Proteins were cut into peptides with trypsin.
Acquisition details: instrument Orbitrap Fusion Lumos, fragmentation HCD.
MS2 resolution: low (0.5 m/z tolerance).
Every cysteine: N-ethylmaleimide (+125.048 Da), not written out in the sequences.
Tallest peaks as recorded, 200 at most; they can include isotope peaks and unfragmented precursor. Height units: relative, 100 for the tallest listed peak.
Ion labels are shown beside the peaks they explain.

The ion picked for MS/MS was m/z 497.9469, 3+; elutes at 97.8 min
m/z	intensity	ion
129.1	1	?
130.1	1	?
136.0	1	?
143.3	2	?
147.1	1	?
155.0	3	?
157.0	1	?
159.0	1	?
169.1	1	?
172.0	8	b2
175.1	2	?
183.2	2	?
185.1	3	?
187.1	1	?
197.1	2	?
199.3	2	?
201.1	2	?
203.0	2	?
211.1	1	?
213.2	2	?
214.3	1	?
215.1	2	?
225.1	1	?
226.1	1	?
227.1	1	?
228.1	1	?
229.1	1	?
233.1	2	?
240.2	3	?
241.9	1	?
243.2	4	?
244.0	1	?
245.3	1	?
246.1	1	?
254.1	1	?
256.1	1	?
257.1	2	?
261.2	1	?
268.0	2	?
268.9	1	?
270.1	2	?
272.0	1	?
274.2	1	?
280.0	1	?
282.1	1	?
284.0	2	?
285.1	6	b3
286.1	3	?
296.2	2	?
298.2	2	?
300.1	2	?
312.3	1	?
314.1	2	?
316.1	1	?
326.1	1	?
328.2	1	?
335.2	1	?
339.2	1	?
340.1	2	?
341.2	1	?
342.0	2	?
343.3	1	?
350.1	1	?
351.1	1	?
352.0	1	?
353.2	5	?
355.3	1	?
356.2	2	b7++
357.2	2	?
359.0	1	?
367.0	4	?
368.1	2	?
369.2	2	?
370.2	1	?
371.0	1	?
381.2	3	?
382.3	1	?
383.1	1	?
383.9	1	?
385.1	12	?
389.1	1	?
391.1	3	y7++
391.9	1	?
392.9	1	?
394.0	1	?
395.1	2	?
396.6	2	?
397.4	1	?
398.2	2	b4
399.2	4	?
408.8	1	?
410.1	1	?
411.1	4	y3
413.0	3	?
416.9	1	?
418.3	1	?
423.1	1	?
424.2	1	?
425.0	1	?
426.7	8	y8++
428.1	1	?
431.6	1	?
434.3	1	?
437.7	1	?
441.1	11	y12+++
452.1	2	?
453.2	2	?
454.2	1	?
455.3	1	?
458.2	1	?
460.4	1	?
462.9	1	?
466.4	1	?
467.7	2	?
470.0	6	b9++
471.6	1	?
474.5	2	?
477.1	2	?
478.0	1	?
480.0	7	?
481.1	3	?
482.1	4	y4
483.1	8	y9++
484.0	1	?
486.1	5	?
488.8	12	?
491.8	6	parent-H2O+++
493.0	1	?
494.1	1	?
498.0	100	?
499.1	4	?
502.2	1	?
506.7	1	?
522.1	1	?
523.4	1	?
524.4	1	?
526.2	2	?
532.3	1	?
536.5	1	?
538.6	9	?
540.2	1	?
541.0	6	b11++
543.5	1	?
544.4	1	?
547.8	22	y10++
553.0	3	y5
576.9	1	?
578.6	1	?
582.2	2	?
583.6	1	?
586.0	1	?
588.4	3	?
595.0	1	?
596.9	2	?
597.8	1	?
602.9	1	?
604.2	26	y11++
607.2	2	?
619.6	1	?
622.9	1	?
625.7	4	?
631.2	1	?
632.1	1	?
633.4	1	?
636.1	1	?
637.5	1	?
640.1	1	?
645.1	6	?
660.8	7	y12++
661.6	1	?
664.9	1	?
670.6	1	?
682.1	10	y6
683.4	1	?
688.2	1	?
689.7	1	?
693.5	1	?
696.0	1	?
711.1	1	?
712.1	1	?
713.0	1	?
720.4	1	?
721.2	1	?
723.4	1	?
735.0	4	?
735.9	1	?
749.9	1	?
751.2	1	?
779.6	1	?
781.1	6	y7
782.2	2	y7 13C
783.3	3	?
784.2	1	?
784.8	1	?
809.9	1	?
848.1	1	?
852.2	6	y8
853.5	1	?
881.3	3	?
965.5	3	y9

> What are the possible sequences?
GNLLELAVEAAHVR (confidence 0.99)

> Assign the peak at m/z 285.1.
The annotation at m/z 285.1 is b3, which stands for the first 3 residues (GNL), charge 1+.

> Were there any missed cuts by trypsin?
No missed sites.

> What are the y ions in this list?
y3, y4, y5, y6, y7, y8, y9, y10, y11 and y12.